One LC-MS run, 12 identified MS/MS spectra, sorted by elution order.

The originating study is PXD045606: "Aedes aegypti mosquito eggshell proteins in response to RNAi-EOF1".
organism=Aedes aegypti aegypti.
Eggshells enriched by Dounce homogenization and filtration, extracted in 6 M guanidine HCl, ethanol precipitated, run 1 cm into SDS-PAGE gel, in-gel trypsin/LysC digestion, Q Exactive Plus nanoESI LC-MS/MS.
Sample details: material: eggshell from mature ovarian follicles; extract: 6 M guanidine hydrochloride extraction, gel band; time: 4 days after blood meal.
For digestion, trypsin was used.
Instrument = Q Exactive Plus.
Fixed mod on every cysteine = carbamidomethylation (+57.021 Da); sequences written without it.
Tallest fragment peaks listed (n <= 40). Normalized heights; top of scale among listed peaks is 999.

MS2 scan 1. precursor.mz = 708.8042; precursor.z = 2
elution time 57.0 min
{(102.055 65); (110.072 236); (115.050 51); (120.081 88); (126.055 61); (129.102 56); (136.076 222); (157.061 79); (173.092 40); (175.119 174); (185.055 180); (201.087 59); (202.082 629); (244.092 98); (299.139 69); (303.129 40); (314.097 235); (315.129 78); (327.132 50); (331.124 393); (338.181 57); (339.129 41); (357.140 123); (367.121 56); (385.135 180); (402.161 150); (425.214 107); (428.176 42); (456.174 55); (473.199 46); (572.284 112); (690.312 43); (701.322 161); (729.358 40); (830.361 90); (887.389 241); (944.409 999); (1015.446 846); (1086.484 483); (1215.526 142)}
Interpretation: SNEAAGGEEFSYR
Estimated confidence: confident, 99%
Backbone bonds with an ion: 11 of 12
Peak identities: 175.119 = y1 | 338.181 = y2 | 425.214 = y3 | 572.284 = y4 | 701.322 = y5 | 830.361 = y6 | 887.389 = y7 | 944.409 = y8 | 1015.446 = y9 | 1086.484 = y10 | 1215.526 = y11 | 202.082 = b2 | 331.124 = b3 | 402.161 = b4 | 473.199 = b5 | 185.055 = b2-17 | 314.097 = b3-17 | 385.135 = b4-17 | 456.174 = b5-17 | 303.129 = a3 | 115.050 = internal GG | 173.092 = internal EA-28 | 201.087 = internal EA | 244.092 = internal NE | 315.129 = internal NEA | 102.055 = Imm-E | 120.081 = Imm-F | 136.076 = Imm-Y

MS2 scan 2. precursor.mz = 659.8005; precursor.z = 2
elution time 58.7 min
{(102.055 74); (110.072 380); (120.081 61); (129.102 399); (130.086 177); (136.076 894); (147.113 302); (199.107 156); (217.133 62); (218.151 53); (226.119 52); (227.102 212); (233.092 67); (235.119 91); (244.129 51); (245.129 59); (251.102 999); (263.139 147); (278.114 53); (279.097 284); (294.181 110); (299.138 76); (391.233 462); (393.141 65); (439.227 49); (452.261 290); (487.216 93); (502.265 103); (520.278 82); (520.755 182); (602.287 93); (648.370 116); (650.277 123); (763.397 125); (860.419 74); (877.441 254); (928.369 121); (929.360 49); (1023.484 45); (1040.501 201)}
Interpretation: DYYNDKEPFK
Estimated confidence: confident, 99%
Backbone bonds with an ion: 9 of 9
Peak identities: 147.113 = y1 | 294.181 = y2 | 391.233 = y3 | 520.278 = y4 | 648.370 = y5 | 763.397 = y6 | 877.441 = y7 | 439.227 = y7^2 | 1040.501 = y8 | 520.755 = y8^2 | 602.287 = y9^2 | 279.097 = b2 | 928.369 = b7 | 129.102 = y1-18 | 130.086 = y1-17 | 502.265 = y4-18 | 860.419 = y7-17 | 1023.484 = y8-17 | 251.102 = a2 | 199.107 = internal EP-28 | 217.133 = internal PF-28 | 227.102 = internal EP | 244.129 = internal DK | 245.129 = internal PF | 278.114 = internal YN | 393.141 = internal YND | 487.216 = internal NDKE | 102.055 = Imm-E | 120.081 = Imm-F | 136.076 = Imm-Y

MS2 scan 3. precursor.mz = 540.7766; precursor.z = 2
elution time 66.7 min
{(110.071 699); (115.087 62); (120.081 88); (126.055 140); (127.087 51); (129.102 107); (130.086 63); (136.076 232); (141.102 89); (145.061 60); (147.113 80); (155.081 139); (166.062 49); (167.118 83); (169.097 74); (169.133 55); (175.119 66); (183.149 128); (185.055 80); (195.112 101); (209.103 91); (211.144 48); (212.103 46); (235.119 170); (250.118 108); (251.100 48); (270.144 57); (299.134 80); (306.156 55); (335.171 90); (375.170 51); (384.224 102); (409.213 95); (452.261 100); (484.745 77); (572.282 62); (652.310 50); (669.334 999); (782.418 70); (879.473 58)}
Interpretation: SGGPLPYYAR
Estimated confidence: confident, 99%
Backbone bonds with an ion: 6 of 9
Peak identities: 175.119 = y1 | 572.282 = y4 | 669.334 = y5 | 335.171 = y5^2 | 782.418 = y6 | 879.473 = y7 | 145.061 = b2 | 299.134 = b4 | 652.310 = y5-17 | 212.103 = internal GGP | 136.076 = Imm-Y

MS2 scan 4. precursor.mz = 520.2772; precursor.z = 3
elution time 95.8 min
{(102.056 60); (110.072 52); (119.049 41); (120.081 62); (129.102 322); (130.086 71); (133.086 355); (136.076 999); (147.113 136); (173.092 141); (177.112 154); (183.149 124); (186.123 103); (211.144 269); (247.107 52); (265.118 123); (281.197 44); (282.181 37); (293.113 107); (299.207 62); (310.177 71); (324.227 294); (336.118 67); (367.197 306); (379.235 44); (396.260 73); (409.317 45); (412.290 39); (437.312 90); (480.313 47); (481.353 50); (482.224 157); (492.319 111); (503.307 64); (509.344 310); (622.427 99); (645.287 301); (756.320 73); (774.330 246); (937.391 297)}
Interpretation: GKPLLIYEYDGYK
Estimated confidence: confident, 98%
Backbone bonds with an ion: 10 of 12
Peak identities: 147.113 = y1 | 310.177 = y2 | 367.197 = y3 | 482.224 = y4 | 645.287 = y5 | 774.330 = y6 | 937.391 = y7 | 186.123 = b2 | 396.260 = b4 | 509.344 = b5 | 622.427 = b6 | 129.102 = y1-18 | 130.086 = y1-17 | 756.320 = y6-18 | 133.086 = b3-18^2 | 379.235 = b4-17 | 492.319 = b5-17 | 183.149 = internal PL-28 | 211.144 = internal PL | 265.118 = internal YE-28 | 293.113 = internal YE | 324.227 = internal PLL | 336.118 = internal YDG | 437.312 = internal PLLI | 102.056 = Imm-E | 136.076 = Imm-Y

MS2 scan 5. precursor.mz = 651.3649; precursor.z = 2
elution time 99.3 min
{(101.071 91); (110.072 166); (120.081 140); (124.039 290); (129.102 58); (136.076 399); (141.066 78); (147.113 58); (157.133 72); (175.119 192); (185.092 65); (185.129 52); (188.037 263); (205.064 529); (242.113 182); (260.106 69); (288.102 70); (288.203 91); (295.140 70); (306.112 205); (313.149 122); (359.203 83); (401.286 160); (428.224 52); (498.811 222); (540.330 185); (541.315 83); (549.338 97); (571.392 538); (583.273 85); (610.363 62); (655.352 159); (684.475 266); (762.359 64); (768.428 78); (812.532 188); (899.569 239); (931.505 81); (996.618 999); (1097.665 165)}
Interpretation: GM(ox)TPSQIGIILR
Estimated confidence: confident, 99%
Backbone bonds with an ion: 9 of 11; From protein: Small ribosomal subunit protein uS15 (AaeL_AAEL003582, Q17F17)
Peak identities: 175.119 = y1 | 288.203 = y2 | 401.286 = y3 | 571.392 = y5 | 684.475 = y6 | 812.532 = y7 | 899.569 = y8 | 996.618 = y9 | 498.811 = y9^2 | 1097.665 = y10 | 549.338 = y10^2 | 205.064 = b2 | 306.112 = b3 | 540.330 = y10-18^2 | 141.066 = b2-64 | 242.113 = b3-64 | 288.102 = b3-18 | 185.092 = internal PS | 295.140 = internal PSQ-18 | 313.149 = internal PSQ | 101.071 = Imm-Q

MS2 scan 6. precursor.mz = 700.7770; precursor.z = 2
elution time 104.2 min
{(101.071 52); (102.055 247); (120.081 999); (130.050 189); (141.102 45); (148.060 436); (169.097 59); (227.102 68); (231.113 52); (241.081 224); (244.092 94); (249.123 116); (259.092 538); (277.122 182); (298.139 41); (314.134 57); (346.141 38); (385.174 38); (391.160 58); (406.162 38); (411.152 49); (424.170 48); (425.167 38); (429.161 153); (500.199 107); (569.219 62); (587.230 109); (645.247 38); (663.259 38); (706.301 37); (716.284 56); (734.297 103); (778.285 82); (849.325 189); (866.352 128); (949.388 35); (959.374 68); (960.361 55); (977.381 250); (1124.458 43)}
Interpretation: APESDSFDQFEE
Estimated confidence: confident, 98%
Backbone bonds with an ion: 10 of 11
Peak identities: 148.060 = y1 | 424.170 = y3 | 169.097 = b2 | 298.139 = b3 | 385.174 = b4 | 500.199 = b5 | 587.230 = b6 | 734.297 = b7 | 849.325 = b8 | 977.381 = b9 | 1124.458 = b10 | 130.050 = y1-18 | 259.092 = y2-18 | 406.162 = y3-18 | 569.219 = b6-18 | 716.284 = b7-18 | 959.374 = b9-18 | 960.361 = b9-17 | 141.102 = a2 | 706.301 = a7 | 949.388 = a9 | 227.102 = internal PE | 244.092 = internal DQ | 314.134 = internal PES | 391.160 = internal FDQ | 429.161 = internal PESD | 663.259 = internal PESDSF | 101.071 = Imm-Q | 102.055 = Imm-E | 120.081 = Imm-F

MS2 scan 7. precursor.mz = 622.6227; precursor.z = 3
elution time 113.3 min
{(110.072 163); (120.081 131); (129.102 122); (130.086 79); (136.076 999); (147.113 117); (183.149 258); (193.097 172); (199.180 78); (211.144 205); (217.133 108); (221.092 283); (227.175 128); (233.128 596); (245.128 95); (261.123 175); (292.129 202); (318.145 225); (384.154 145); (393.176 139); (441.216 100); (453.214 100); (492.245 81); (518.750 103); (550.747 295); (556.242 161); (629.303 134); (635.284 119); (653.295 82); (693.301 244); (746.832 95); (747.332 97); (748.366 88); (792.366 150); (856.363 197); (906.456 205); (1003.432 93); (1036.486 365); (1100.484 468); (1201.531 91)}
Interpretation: LPYGYATPFYHDM(ox)FK
Estimated confidence: confident, 99%
Backbone bonds with an ion: 10 of 14
Peak identities: 147.113 = y1 | 441.216 = y3 | 556.242 = y4 | 693.301 = y5 | 856.363 = y6 | 1003.432 = y7 | 1100.484 = y8 | 550.747 = y8^2 | 1201.531 = y9 | 746.832 = y12^2 | 211.144 = b2 | 129.102 = y1-18 | 130.086 = y1-17 | 492.245 = y4-64 | 629.303 = y5-64 | 792.366 = y6-64 | 1036.486 = y8-64 | 518.750 = y8-64^2 | 748.366 = b7-18 | 183.149 = a2 | 193.097 = internal YG-28 | 217.133 = internal PF-28 | 221.092 = internal YG | 233.128 = internal PY-28 | 245.128 = internal PF | 261.123 = internal PY | 292.129 = internal GYA | 318.145 = internal PYG | 384.154 = internal YGY | 393.176 = internal GYAT | 653.295 = internal PYGYAT | 110.072 = Imm-H | 120.081 = Imm-F | 136.076 = Imm-Y | 747.332 = y12^2 isotope

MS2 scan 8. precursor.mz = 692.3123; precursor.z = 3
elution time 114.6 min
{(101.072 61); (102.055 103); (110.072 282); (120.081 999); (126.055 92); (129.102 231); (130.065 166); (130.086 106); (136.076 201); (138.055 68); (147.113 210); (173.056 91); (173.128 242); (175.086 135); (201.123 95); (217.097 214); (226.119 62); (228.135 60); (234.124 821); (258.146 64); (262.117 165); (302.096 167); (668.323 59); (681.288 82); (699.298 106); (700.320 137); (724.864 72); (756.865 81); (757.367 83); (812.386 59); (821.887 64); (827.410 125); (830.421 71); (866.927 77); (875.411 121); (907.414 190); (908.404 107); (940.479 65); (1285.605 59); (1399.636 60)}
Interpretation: NFGDELNDETLKEM(ox)FEK
Estimated confidence: confident, 99%
Backbone bonds with an ion: 8 of 16; From protein: Polyadenylate-binding protein (AaeL_AAEL010318, A6KVV6)
Peak identities: 147.113 = y1 | 699.298 = y5 | 827.410 = y6 | 940.479 = y7 | 1285.605 = y10 | 1399.636 = y11 | 700.320 = y11^2 | 756.865 = y12^2 | 907.414 = y15^2 | 262.117 = b2 | 129.102 = y1-18 | 130.086 = y1-17 | 258.146 = y2-18 | 681.288 = y5-18 | 668.323 = y11-64^2 | 724.864 = y12-64^2 | 812.386 = y13-18^2 | 875.411 = y15-64^2 | 234.124 = a2 | 173.056 = internal GD | 228.135 = internal LN | 302.096 = internal GDE | 102.055 = Imm-E | 120.081 = Imm-F | 757.367 = y12^2 isotope

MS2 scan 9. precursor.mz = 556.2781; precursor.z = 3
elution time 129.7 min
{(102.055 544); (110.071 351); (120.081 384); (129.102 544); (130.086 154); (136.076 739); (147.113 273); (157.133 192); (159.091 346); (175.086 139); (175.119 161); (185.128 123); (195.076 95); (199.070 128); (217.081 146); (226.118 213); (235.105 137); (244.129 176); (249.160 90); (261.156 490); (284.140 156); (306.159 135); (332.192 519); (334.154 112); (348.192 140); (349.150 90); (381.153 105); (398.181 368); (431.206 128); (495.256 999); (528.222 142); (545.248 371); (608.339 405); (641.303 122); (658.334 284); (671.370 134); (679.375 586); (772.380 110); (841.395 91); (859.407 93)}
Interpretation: NPWFINSEAIYANK
Estimated confidence: confident, 99%
Backbone bonds with an ion: 11 of 13
Peak identities: 147.113 = y1 | 261.156 = y2 | 332.192 = y3 | 495.256 = y4 | 608.339 = y5 | 679.375 = y6 | 398.181 = b3 | 545.248 = b4 | 658.334 = b5 | 772.380 = b6 | 859.407 = b7 | 129.102 = y1-18 | 130.086 = y1-17 | 244.129 = y2-17 | 195.076 = b2-17 | 381.153 = b3-17 | 528.222 = b4-17 | 641.303 = b5-17 | 841.395 = b7-18 | 157.133 = internal AI-28 | 185.128 = internal AI | 199.070 = internal SE-18 | 217.081 = internal SE | 235.105 = internal YA | 284.140 = internal PW | 306.159 = internal WF-28 | 334.154 = internal WF | 348.192 = internal AIY | 349.150 = internal YAN | 431.206 = internal PWF | 102.055 = Imm-E | 120.081 = Imm-F | 136.076 = Imm-Y | 159.091 = Imm-W

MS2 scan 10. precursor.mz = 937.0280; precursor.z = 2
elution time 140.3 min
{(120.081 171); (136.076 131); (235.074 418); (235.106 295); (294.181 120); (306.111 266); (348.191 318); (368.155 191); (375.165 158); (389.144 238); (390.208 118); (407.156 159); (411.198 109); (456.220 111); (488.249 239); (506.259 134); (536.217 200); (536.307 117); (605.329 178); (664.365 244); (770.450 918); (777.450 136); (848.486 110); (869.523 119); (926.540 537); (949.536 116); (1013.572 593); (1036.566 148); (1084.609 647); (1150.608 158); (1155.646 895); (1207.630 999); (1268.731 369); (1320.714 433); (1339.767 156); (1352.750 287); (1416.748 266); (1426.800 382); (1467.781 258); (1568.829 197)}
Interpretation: YALVSAIAASGVPALVQSR
Estimated confidence: confident, 99%
Backbone bonds with an ion: 12 of 18; From protein: AAEL009994-PA (AaeL_AAEL009994, Q16U76)
Peak identities: 390.208 = y3 | 770.450 = y7 | 869.523 = y8 | 926.540 = y9 | 1013.572 = y10 | 1084.609 = y11 | 1155.646 = y12 | 1268.731 = y13 | 1339.767 = y14 | 1426.800 = y15 | 235.106 = b2 | 348.191 = b3 | 605.329 = b6 | 136.076 = Imm-Y

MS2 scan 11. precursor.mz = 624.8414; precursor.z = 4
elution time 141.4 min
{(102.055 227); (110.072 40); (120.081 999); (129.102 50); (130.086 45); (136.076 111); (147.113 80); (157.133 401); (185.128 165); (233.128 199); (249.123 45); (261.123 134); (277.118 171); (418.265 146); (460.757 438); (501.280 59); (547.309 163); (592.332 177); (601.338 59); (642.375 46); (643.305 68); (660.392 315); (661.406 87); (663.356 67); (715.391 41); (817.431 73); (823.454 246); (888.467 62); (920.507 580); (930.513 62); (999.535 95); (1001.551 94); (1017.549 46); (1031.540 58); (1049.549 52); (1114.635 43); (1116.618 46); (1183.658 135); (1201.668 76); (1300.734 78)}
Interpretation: ALGNLGHPQILSVFEPYLEGTIK
Estimated confidence: confident, 99%
Backbone bonds with an ion: 14 of 22
Peak identities: 147.113 = y1 | 418.265 = y4 | 547.309 = y5 | 660.392 = y6 | 823.454 = y7 | 920.507 = y8 | 460.757 = y8^2 | 1049.549 = y9 | 185.128 = b2 | 663.356 = b7 | 888.467 = b9 | 1001.551 = b10 | 501.280 = b10^2 | 1114.635 = b11 | 1201.668 = b12 | 601.338 = b12^2 | 1300.734 = b13 | 129.102 = y1-18 | 130.086 = y1-17 | 642.375 = y6-18 | 1031.540 = y9-18 | 1183.658 = b12-18 | 592.332 = b12-18^2 | 157.133 = a2 | 233.128 = internal PY-28 | 249.123 = internal FE-28 | 261.123 = internal PY | 277.118 = internal FE | 102.055 = Imm-E | 110.072 = Imm-H | 120.081 = Imm-F | 136.076 = Imm-Y

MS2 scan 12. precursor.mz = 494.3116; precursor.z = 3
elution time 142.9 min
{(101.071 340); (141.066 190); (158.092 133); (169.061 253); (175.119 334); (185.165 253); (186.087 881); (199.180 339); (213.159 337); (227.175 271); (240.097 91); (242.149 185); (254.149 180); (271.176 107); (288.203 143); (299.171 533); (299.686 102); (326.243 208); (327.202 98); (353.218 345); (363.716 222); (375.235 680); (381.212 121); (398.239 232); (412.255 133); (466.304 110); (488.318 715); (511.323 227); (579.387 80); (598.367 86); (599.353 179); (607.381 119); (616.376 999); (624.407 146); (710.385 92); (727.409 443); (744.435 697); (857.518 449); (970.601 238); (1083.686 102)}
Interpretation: ANLVLLLQQLSLR
Estimated confidence: confident, 99%
Backbone bonds with an ion: 11 of 12; From protein: AAEL003110-PA (AaeL_AAEL003110, Q17GD7)
Peak identities: 175.119 = y1 | 288.203 = y2 | 375.235 = y3 | 488.318 = y4 | 616.376 = y5 | 744.435 = y6 | 857.518 = y7 | 970.601 = y8 | 1083.686 = y9 | 186.087 = b2 | 299.171 = b3 | 398.239 = b4 | 511.323 = b5 | 624.407 = b6 | 598.367 = y5-18 | 599.353 = y5-17 | 299.686 = y5-18^2 | 727.409 = y6-17 | 363.716 = y6-18^2 | 169.061 = b2-17 | 381.212 = b4-17 | 607.381 = b6-17 | 158.092 = a2 | 271.176 = a3 | 185.165 = internal LV-28 | 199.180 = internal LL-28 | 213.159 = internal LV | 227.175 = internal LL | 242.149 = internal LQ | 326.243 = internal LVL | 327.202 = internal NLV | 101.071 = Imm-Q